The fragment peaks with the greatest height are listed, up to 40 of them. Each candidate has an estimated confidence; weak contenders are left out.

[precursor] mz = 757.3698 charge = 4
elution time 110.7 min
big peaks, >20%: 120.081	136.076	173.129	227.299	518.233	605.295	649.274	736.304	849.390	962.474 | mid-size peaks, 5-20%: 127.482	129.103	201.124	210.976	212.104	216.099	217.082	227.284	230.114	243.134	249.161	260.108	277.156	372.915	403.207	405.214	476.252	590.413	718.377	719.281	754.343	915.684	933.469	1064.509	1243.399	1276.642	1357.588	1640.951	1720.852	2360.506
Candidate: LYQAELSQMQTQISETNVILSMDNNR - near certain, 99%
Modified residues: none
Molecular formula: C126H208N36O46S2
Calculated monoisotopic mass: 3025.4485 Da
Mass error: +0.5 ppm
Intensity explained: 73%
Cleavages seen: 14 of 25
Protein match: Keratin, type II cytoskeletal 1 (KRT1, P04264)
Measured neutral mass: 3025.450 Da
Specificity: one end was not made by the enzyme
Order taken from the database: L1-Y2, S7-Q8, Q10-E15, T16-V18, N24-R26
Interpreted peaks: 849.390 [y7+] | 736.304 [y6+] | 649.274 [y5+] | 962.474 [y8+] | 136.076 [Y immonium] | 173.129 [int LS-CO] | 518.233 [y4+] | 605.295 [b5+] | 718.377 [b6+] | 403.207 [y3+] | 405.214 [b3+] | 201.124 [int LS] | 249.161 [a2+] | 216.099 [int SQ] | 230.114 [int QT] | 933.469 [b8+] | 217.082 [int SE] | 277.156 [b2+] | 1276.642 [y11+] | 719.281 [y6-NH3+] | 260.108 [int QM] | 476.252 [b4+] | 243.134 [int EL] | 212.104 [int QT-H2O] | 1064.509 [b9+]

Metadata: Sample source (organism): Arabidopsis thaliana. Sample details: strain: Col-0; material: seedlings, 7-day-old; extract: streptavidin pull-down of biotinylated proteins, on-bead trypsin digest. The protease here was trypsin. MS instrument: Orbitrap Exploris 480 | fragmentation: HCD.